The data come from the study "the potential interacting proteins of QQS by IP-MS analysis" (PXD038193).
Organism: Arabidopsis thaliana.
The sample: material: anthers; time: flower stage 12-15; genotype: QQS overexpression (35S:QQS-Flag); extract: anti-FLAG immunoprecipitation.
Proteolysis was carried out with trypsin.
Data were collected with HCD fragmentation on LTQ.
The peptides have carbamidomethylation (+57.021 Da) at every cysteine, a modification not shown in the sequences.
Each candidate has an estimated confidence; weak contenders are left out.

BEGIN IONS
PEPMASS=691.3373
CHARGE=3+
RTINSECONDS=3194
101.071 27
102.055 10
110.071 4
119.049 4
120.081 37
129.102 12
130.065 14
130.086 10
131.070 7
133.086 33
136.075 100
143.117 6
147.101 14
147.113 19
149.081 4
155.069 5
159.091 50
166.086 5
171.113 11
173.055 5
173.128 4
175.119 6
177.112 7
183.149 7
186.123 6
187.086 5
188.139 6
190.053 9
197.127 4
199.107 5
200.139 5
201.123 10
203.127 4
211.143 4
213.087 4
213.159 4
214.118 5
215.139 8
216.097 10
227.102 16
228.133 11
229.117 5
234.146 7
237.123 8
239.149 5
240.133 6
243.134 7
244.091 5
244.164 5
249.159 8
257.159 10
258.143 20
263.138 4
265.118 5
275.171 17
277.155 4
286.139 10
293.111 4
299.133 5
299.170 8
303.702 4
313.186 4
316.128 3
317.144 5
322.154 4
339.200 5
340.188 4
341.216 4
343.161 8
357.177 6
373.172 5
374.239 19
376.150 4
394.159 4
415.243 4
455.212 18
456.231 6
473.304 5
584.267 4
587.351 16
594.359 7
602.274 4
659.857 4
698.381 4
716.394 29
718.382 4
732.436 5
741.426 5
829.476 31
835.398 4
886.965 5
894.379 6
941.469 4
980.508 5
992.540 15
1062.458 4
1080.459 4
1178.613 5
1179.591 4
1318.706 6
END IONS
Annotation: immonium Y = 136.075, immonium W = 159.091, y7 = 829.476, y6 = 716.394, immonium Q = 101.071, a3 = 258.143, y3 = 374.239, y1 = 147.113, y2 = 275.171, y5 = 587.351, y8 = 992.540, y1-H2O = 129.102, int VQ = 228.133, int GL = 171.113, y1-NH3 = 130.086, b3 = 286.139, int LS = 201.123, immonium E = 102.055, int SQ = 216.097, y2-H2O = 257.159, int YL-CO = 249.159, int TY-CO = 237.123, int LE-CO = 215.139, int ENV = 343.161, int LE = 243.134, int GL-CO = 143.117, b8 = 894.379, int LEN = 357.177, int NV-CO = 186.123, int VQ-CO = 200.139, int EN = 244.091, int SQT = 317.144, int TY = 265.118, int SQT-H2O = 299.133, int NV = 214.118, b2 = 173.055, y9 = 1178.613, b4 = 373.172, y4 = 473.304, y6-H2O = 698.381, y15-H2O²⁺ = 941.469, b9-H2O = 1062.458, y7²⁺ = 415.243, int NVV = 313.186, b9 = 1080.459, int YE = 293.111, int YL = 277.155, b6 = 602.274, int TYE-H2O = 376.150, b6-H2O = 584.267, int TYE = 394.159, int LS-CO = 173.128, int EW = 316.128
Candidate: DGLSQTYEWYLENVVQK (99%)
Modified residues: none; Theoretical neutral mass: 2070.9898 Da; Precursor error: +0.1 ppm; Explained intensity: 64%; Bond coverage: 13 of 16; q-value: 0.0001; Neutral mass: 2070.990 Da